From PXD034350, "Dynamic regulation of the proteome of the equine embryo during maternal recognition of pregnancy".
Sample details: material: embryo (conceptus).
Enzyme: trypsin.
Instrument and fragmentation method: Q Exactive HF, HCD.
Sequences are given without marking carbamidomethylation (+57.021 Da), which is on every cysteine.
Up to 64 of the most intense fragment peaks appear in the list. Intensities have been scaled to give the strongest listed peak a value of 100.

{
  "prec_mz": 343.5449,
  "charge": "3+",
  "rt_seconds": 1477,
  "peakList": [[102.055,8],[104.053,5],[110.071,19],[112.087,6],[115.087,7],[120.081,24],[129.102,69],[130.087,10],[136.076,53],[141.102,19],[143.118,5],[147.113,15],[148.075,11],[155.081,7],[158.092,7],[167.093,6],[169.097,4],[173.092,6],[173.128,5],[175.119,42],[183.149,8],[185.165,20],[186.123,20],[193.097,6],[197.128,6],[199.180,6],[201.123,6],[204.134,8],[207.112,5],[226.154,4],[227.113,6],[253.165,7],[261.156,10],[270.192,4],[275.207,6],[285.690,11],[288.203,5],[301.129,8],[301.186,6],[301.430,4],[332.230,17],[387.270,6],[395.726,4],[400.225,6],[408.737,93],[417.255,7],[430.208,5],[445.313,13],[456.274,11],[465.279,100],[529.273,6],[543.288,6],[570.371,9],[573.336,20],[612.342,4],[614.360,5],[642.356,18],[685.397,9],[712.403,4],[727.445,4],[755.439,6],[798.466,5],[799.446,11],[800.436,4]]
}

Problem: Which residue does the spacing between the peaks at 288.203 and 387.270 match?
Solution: The interval measures 99.067 and matches valine (V), residue mass 99.068.

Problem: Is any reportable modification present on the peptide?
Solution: None.

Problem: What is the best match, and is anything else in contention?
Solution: VLSRGEVIR (firm)

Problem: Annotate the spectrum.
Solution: 465.279: y8^2+; 408.737: y7^2+; 175.119: y1; 573.336: y5; 185.165: a2; 642.356: b6; 456.274: y8-H2O^2+; 799.446: y7-NH3; 102.055: immonium E; 158.092: y1-NH3; 400.225: y7-NH3^2+; 387.270: y3; 112.087: immonium R-NH3; 201.123: internal LS; 614.360: a6; 173.128: internal LS-CO; 288.203: y2; 712.403: y6-NH3; 270.192: y2-H2O

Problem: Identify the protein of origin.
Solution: inorganic diphosphatase (PPA2, A0A3Q2I8U5), residues 159 to 167.

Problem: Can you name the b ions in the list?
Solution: b6.